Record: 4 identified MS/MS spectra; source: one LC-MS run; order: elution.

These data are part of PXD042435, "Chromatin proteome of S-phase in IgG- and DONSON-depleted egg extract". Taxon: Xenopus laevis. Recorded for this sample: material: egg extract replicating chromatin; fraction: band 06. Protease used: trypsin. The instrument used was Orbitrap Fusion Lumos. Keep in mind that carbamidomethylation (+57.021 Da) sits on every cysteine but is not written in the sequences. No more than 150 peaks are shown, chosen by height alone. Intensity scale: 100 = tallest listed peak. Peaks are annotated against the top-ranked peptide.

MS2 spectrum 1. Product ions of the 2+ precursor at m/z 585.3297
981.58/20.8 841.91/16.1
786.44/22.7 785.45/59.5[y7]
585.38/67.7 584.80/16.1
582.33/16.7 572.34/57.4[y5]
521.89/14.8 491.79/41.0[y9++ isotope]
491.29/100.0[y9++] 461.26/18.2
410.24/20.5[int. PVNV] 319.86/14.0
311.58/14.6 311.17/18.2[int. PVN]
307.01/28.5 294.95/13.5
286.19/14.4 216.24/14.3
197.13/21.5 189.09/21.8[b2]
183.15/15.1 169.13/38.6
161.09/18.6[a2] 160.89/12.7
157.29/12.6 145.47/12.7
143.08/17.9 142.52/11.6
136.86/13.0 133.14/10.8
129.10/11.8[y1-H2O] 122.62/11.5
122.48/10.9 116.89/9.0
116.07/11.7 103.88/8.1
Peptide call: STPVNVPLSQK
Reliability: probable, 90%
Also possible: none close
Mods: none; Calculated mass: 1168.6452 Da; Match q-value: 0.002; Neutral mass: 1168.645 Da

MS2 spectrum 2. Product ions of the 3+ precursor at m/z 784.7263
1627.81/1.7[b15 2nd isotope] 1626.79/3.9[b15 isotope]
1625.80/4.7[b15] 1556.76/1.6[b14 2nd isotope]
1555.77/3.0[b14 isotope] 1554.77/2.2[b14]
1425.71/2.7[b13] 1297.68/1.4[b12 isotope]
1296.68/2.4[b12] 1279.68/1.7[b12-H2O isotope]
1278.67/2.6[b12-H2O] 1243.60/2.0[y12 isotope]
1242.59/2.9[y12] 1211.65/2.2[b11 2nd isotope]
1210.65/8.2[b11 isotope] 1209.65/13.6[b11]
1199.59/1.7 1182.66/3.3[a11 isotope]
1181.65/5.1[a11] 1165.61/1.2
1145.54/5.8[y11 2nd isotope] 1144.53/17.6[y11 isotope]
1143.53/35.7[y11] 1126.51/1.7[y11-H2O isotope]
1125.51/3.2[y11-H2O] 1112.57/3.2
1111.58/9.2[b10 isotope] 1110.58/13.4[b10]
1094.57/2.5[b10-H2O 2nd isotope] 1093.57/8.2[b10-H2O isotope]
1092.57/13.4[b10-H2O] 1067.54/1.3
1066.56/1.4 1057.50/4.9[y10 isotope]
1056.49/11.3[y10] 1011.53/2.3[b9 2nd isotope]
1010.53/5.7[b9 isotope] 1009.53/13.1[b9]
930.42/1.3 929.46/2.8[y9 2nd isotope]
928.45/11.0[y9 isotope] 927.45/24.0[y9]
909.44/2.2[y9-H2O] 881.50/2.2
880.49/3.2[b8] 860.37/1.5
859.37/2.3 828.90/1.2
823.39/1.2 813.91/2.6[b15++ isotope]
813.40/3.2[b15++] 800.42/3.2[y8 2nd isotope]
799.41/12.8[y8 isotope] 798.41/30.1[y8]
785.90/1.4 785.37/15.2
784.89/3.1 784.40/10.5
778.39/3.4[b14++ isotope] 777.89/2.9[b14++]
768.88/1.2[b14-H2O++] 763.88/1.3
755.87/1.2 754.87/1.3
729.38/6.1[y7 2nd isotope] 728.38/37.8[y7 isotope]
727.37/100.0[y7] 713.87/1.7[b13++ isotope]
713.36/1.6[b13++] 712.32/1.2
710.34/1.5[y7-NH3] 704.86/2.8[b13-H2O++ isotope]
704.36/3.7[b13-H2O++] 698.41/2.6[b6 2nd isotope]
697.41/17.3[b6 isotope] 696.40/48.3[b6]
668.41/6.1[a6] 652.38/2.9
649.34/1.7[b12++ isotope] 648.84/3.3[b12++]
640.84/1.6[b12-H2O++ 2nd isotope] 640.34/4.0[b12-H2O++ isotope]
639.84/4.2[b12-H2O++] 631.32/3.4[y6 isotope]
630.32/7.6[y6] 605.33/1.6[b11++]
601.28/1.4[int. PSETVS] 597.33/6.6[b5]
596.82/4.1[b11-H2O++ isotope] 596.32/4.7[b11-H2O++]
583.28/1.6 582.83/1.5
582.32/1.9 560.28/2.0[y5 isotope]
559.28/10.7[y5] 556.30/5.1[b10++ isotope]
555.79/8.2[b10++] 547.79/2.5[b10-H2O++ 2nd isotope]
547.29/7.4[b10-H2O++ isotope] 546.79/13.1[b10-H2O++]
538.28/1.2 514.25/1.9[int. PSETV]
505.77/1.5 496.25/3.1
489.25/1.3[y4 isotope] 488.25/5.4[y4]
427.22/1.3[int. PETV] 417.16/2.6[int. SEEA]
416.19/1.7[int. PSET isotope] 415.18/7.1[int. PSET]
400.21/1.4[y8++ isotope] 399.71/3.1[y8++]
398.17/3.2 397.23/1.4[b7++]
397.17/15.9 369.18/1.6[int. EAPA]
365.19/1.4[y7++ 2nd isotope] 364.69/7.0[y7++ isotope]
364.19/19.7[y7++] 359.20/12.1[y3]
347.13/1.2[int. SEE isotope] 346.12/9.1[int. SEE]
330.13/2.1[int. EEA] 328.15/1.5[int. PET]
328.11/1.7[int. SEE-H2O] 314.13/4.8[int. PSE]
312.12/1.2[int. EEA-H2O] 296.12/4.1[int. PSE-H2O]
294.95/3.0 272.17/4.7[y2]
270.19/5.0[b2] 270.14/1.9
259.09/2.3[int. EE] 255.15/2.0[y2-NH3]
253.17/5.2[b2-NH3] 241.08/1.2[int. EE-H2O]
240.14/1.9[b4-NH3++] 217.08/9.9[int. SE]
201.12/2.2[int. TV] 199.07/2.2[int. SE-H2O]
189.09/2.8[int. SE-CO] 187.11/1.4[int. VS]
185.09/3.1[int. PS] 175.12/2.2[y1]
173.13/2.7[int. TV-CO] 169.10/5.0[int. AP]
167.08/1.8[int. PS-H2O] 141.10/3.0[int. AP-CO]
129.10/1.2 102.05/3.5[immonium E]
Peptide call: IRPETVPSETVSEEAPAAESPR
Reliability: confident, 99%
Also possible: none close
Mods: none; Calculated mass: 2351.1605 Da; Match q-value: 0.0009; Neutral mass: 2351.157 Da

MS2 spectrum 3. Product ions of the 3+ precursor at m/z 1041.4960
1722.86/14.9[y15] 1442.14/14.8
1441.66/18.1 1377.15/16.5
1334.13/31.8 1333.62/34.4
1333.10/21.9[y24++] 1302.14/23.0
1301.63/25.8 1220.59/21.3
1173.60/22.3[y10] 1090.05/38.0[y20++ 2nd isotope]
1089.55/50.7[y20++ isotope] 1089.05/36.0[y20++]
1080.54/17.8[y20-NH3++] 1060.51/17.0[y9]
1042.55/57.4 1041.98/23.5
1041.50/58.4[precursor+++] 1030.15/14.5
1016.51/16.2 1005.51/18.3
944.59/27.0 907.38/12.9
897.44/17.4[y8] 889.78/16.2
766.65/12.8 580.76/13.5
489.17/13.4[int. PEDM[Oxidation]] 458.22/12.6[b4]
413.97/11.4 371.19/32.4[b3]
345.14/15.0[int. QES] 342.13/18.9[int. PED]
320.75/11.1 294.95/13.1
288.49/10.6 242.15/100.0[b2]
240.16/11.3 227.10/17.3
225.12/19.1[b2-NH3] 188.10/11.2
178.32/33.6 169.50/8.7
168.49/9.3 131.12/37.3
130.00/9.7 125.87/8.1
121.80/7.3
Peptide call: LQESPEDM[Oxidation]PAGQTPHTTILYGHNDLVDK
Reliability: probable, 90%
Also possible: none close
Mods: oxidation on M8; Calculated mass: 3121.4662 Da; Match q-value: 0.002; Taxon: Xenopus laevis; Neutral mass: 3121.466 Da

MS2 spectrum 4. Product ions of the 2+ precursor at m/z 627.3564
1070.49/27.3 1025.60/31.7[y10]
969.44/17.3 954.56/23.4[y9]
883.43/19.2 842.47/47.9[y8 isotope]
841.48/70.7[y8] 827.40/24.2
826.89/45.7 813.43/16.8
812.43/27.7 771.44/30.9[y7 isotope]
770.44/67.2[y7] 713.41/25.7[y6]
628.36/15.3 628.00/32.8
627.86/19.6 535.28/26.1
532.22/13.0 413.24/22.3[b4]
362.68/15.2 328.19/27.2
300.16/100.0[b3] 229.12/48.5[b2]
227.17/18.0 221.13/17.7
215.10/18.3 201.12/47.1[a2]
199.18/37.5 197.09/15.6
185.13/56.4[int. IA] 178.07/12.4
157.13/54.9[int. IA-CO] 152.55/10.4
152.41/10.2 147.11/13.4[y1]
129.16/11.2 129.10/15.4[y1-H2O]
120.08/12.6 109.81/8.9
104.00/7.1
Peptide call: DIALAGPELQVK
Reliability: confident, 99%
Also possible: none close
Mods: none; Calculated mass: 1252.7027 Da; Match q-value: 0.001; Neutral mass: 1252.698 Da